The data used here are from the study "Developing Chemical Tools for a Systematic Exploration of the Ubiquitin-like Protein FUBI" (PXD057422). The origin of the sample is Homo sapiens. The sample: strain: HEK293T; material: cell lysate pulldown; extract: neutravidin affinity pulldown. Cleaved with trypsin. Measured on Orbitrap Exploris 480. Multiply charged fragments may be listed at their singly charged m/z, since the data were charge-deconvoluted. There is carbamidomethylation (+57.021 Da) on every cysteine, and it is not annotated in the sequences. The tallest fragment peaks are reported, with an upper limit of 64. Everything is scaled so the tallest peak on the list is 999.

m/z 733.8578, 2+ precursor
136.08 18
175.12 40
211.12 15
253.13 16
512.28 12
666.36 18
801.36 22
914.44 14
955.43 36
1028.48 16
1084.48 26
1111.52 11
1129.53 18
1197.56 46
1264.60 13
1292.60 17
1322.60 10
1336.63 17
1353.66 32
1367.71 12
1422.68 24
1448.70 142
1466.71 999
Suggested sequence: (+42.01)-ARLECEINTYR [0.80] / other [0.20]
Matched peaks:
1466.71,precursor
1197.56,y9
175.12,y1
955.43,y7
1353.66,y10
1084.48,y8
801.36,b6
136.08,Y immonium
666.36,y5
1129.53,b9
1292.60,b10
1336.63,y10-NH3
253.13,b2-NH3
1028.48,b8
914.44,b7
1264.60,a10
512.28,b4
1111.52,b9-H2O